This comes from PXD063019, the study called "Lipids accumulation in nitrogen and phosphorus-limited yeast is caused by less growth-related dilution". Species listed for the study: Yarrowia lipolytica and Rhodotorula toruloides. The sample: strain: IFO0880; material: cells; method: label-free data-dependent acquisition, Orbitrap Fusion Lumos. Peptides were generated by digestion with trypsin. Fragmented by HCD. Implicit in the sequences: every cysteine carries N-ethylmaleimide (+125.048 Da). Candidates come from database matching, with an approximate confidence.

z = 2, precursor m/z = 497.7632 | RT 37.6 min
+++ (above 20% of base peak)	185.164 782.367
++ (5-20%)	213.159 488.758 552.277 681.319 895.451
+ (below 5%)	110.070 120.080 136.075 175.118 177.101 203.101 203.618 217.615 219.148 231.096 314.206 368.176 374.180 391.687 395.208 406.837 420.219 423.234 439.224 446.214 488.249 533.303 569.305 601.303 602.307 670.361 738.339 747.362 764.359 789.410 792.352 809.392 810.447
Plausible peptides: {"VITEETFR": 0.99}
Modified residues: none; Monoisotopic mass: 993.5131 Da; Explained intensity: 81%; Bonds covered: 6 of 7; Neutral mass: 993.512 Da
Ions assigned: 120.080 imm. F; 175.118 y1; 185.164 a2; 203.101 int. TE-CO; 213.159 b2; 231.096 int. TE; 314.206 b3; 391.687 y6^2; 423.234 y3; 439.224 y7-H2O^2; 488.758 prec-H2O^2; 552.277 y4; 681.319 y5; 764.359 y6-H2O; 782.367 y6; 895.451 y7